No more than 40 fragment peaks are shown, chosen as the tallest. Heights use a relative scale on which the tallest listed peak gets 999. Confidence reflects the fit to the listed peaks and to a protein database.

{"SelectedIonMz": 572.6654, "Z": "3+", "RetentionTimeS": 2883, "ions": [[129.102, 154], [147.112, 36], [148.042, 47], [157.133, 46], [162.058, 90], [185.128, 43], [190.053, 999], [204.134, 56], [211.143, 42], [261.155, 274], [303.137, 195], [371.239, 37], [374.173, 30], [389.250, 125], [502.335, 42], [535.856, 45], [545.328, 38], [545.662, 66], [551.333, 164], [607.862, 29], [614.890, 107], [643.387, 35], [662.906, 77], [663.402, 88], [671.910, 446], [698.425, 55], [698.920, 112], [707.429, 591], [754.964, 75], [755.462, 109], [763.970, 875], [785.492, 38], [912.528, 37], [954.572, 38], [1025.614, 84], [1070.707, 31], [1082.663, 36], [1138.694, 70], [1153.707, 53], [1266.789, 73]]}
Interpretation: (+42.01)-M(+15.99)LANSASVRILIKGGK
Reliability: 99%
Mods: acetylation on the N-terminus and oxidation on M1
Formula: C74H134N22O22S
Monoisotopic mass: 1714.9764 Da
Matched intensity: 88%
Bonds covered: 10 of 15
Protein match: Dihydropyrimidinase-related protein 5 (DPYSL5, Q9BPU6)
Order taken from the database: S5-A6, S7-L11
Fragment annotation: 147.11 (y1), 204.13 (y2), 261.16 (y3), 389.25 (y4), 502.34 (y5), 1070.71 (y10), 535.86 (y10²⁺), 614.89 (y12²⁺), 671.91 (y13²⁺), 707.43 (y14²⁺), 763.97 (y15²⁺), 190.05 (b1), 303.14 (b2), 374.17 (b3), 129.10 (y1-H2O), 371.24 (y4-H2O), 662.91 (y13-H2O²⁺), 663.40 (y13-NH3²⁺), 698.43 (y14-H2O²⁺), 698.92 (y14-NH3²⁺), 754.96 (y15-H2O²⁺), 755.46 (y15-NH3²⁺), 162.06 (a1), 551.33 (parent-CH4SO³⁺), 157.13 (int LA-CO), 185.13 (int LA)

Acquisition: The sample material stems from Homo sapiens. Peptides were produced with trypsin as the protease. Fragmentation: HCD.